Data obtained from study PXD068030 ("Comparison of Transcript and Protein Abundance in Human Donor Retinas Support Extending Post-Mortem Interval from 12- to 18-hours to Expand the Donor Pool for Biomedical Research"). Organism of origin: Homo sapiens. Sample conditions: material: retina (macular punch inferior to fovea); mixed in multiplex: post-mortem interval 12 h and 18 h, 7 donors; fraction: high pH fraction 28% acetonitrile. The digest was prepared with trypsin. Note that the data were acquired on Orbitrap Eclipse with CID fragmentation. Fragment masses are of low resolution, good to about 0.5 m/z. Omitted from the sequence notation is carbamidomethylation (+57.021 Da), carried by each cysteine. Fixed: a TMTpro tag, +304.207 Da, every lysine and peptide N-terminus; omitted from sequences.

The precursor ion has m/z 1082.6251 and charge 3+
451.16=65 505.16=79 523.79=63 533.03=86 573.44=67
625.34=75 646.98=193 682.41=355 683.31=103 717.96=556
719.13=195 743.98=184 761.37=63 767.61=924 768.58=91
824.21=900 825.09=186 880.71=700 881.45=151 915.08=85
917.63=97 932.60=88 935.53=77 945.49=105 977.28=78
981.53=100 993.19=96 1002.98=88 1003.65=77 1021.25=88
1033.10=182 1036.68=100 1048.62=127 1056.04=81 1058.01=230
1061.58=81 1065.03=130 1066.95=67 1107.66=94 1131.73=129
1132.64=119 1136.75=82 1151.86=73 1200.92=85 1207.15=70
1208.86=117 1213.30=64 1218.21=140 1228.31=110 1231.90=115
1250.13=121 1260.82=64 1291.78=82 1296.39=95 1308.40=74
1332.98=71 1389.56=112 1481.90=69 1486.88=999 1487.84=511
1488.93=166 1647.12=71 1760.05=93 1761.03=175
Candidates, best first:
* TVPVFESVEAAVLLPEEPVSQLGVK (confidence 0.90)
Modifications: only the fixed ones
Molecular formula: C137[13C]14H247N29[15N]4O44
Monoisotopic mass: 3244.8456 Da
Precursor mass error: +2.4 ppm
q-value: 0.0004
Protein: Transducin beta-like protein 3 (TBL3, Q12788)
Species: Homo sapiens
Stretches of unproven order: T1-V2, P3-S7, V8-E9, P15-E16, P18-V19, S20-V24
Fragment assignments:
1486.88  y11
767.61  b12(2+)
824.21  b13(2+)
880.71  b14(2+)
717.96  b11(2+)
1487.84  y11 iso1
682.41  b10(2+)
1058.01  b17(2+)
646.98  b9(2+)
743.98  y11(2+)
1033.10  y17-H2O(2+)
1131.73  y8
1389.56  b24-H2O(2+) or y10
1036.68  a7
917.63  y6-H2O
1760.05  b14
533.03  b7(2+)
505.16  b2
935.53  y6
1647.12  b13
451.16  y1
1260.82  y9